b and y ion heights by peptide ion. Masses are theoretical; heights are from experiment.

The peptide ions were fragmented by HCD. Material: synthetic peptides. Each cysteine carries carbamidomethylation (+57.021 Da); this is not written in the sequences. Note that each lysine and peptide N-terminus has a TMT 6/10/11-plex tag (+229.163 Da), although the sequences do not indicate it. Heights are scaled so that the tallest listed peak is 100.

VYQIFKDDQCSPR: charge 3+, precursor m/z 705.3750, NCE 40
  1494.7572;4 y10
  1381.6732;10 y9
  1234.6047;7 y8
  970.5031;7 b12(2+)
  921.9767;3 b11(2+)
  893.4432;22 y12(2+)
  880.5130;12 b5
  877.3469;18 y7
  811.9116;7 y11(2+)
  798.4453;11 b9(2+)
  762.3199;55 y6
  747.8823;8 y10(2+)
  734.4160;53 b8(2+)
  733.4446;33 b4
  691.3402;9 y9(2+)
  676.9026;18 b7(2+)
  647.2930;100 y5
  620.3605;76 b3
  619.3891;12 b6(2+)
  617.8060;4 y8(2+)
  519.2344;8 y4
  492.3019;39 b2
  359.2037;14 y3
  329.2386;68 b1
  272.1717;30 y2
  175.1190;31 y1

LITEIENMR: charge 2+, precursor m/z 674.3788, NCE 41
  1042.5981;11 b7
  1005.5034;42 y8
  928.5552;29 b6
  892.4193;32 y7
  799.5127;28 b5
  791.3716;12 y6
  686.4286;100 b4
  662.3290;37 y5
  557.3860;35 b3
  549.2449;10 y4
  456.3383;39 b2
  420.2024;43 y3
  343.2543;85 b1
  306.1594;14 y2
  175.1190;72 y1

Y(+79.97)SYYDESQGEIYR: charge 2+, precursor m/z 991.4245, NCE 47
  1130.4281;5 b6
  1001.3855;33 b5
  981.4636;18 y8
  886.3586;13 b4
  852.4210;11 y7
  765.3890;5 y6
  723.2952;41 b3
  637.3304;11 y5
  580.3090;5 y4
  560.2319;39 b2
  473.1999;58 b1
  451.2664;26 y3
  383.1981;4 y6(2+)
  338.1823;22 y2
  175.1190;100 y1

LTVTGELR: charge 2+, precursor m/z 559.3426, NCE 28
  943.5662;8 b7
  830.4821;56 b6
  775.4308;12 y7
  701.4395;5 b5
  674.3832;3 y6
  644.4180;5 b4
  575.3148;4 y5
  543.3704;7 b3
  474.2671;2 y4
  444.3019;4 b2
  343.2543;16 b1
  288.2030;100 y2
  175.1190;20 y1

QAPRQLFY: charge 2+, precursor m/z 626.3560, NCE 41
  894.4832;23 y7
  823.4461;28 y6
  682.4198;17 b4
  535.8190;4 b7(2+)
  526.3187;5 b3
  462.2849;9 b6(2+)
  429.2659;100 b2
  405.7428;11 b5(2+)
  358.2288;58 b1
  341.7135;44 b4(2+)
  329.1496;15 y2
  182.0812;25 y1

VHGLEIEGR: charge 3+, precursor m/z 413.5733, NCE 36
  773.4152;6 y7
  765.4457;3 b5
  716.3937;4 y6
  636.4031;3 b4
  603.3097;24 y5
  523.3190;35 b3
  474.2671;25 y4
  466.2975;14 b2
  455.7407;1 y8(2+)
  383.2265;6 b5(2+)
  361.1830;22 y3
  329.2386;52 b1
  318.7052;5 b4(2+)
  262.1631;40 b3(2+)
  233.6524;100 b2(2+)
  232.1404;38 y2
  175.1190;12 y1

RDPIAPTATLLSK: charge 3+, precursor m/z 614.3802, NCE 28
  1340.8351;1 y11
  1152.6575;3 b9
  1059.6611;5 y8
  1051.6097;3 b8
  980.5726;1 b7
  962.6083;2 y7
  861.5607;5 y6
  790.5236;13 y5
  782.4722;11 b5
  733.4324;13 b12(2+)
  711.4351;5 b4
  689.9164;61 b11(2+)
  689.4759;21 y4
  670.9211;9 y11(2+)
  633.3744;100 b10(2+)
  598.3510;2 b3
  576.8323;76 b9(2+)
  576.3918;79 y3
  565.8528;4 y9(2+)
  530.3342;14 y8(2+)
  526.3085;31 b8(2+)
  501.2982;14 b2
  490.7899;14 b7(2+)
  463.3078;86 y2
  440.2661;6 b6(2+)
  391.7397;19 b5(2+)
  386.2713;1 b1
  376.2757;20 y1
  356.2212;5 b4(2+)
  288.6996;4 y3(2+)
  251.1528;17 b2(2+)

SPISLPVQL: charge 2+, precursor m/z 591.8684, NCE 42
  923.5764;3 b7
  824.5079;5 b6
  727.4551;53 b5
  614.3711;100 b4
  527.3391;25 b3
  456.2816;3 y4
  414.2550;3 b2
  317.2022;43 b1
  260.1605;11 y2
  132.1019;9 y1